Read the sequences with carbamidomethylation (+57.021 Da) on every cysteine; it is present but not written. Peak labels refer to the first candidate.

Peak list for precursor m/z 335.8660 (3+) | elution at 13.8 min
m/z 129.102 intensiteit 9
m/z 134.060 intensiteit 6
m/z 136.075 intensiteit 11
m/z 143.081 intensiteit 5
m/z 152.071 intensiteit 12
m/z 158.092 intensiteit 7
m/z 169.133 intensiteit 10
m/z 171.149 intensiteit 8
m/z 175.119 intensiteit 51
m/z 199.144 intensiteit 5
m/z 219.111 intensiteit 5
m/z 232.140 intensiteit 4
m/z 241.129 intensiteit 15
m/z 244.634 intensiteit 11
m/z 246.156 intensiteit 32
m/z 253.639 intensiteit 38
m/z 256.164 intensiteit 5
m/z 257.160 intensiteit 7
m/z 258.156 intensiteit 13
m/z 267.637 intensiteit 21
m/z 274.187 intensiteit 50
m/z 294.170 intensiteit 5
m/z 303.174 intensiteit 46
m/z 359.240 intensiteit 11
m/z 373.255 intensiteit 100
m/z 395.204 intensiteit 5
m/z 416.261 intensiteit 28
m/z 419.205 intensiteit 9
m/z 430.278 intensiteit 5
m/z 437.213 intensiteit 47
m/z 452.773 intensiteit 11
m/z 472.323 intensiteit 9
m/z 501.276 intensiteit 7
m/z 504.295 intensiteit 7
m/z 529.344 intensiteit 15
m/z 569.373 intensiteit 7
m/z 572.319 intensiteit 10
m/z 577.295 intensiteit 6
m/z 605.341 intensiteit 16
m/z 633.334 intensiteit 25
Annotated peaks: none
Putative IDs: unassigned

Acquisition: The specimen is from Arabidopsis thaliana. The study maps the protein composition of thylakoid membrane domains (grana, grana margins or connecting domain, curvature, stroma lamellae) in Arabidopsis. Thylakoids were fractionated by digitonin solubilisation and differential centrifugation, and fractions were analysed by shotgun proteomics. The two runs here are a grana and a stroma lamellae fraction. Sample details: strain: Col-0; genotype: wild type; material: thylakoid stroma lamellae fraction. Proteolysis: trypsin. Recorded with HCD fragmentation (instrument: Q Exactive).